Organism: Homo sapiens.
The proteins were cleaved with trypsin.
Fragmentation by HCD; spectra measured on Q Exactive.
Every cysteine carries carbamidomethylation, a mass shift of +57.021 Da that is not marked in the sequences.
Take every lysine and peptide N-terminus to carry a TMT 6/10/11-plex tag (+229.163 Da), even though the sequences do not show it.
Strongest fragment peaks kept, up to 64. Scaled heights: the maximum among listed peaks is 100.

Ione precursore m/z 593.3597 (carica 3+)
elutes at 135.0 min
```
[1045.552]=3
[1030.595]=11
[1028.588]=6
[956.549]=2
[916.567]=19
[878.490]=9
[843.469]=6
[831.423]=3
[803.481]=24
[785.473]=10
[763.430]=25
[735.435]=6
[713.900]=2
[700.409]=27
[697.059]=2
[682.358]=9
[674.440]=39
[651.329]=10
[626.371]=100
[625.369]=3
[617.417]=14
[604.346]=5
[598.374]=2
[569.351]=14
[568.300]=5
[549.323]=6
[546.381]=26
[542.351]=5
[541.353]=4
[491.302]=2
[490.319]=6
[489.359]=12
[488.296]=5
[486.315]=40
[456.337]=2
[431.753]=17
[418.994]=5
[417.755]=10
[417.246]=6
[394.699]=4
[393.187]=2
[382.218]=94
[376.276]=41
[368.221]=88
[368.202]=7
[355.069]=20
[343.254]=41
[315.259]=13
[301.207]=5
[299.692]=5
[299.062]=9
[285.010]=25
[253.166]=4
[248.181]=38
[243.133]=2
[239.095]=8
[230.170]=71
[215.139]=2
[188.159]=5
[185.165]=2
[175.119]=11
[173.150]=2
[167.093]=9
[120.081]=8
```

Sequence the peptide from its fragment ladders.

The precursor ion at m/z 593.3597 carries charge 3+, so its neutral mass is 1777.057 Da.

Series: y; read from: C-terminus; start: water plus a proton (19.018):
y1 376.276: +357.258 = K(+229.16)
y2 489.359: +113.083 = L/I
y3 546.381: +57.022 = G
y4 617.417: +71.036 = A
y5 674.440: +57.023 = G
y6 803.481: +129.041 = E
y7 916.567: +113.086 = L/I
Step from the final y ion to the whole peptide (MH+): 861.50 = an open gap

b ladder, starting at 1.007 for a proton, read from the N-terminus:
b1 343.254: +342.247 = L/I with the terminal +229.16
b3 569.351: +226.097 = a gap consistent with E + P
b4 626.371: +57.020 = G
b5 763.430: +137.059 = H

Between the cleavages of b 763.430 and y 916.567, by the precursor mass: 99.07 = V

Partial sequence: L{226.097}GHVLEGAGLK. Mass does not tell L from I, so L stands for either.

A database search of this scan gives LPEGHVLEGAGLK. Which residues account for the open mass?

The gap of 226.097 is PE, calculated 226.095.
Peptide mass: 1777.050 Da (calculated).

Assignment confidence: 0.99
Peak identities:
ion	m/z
int(LE-CO)	215.139
whole tag	230.170
int(LE)	243.133
a1	315.259
b1	343.254
y1	376.276
b5++	382.218
b6++	431.753
b7++	488.296
y2	489.359
a3	541.353
y3	546.381
b3	569.351
a4	598.374
y4	617.417
b4	626.371
y5	674.440
a5	735.435
b5	763.430
y6-H2O	785.473
y6	803.481
y7	916.567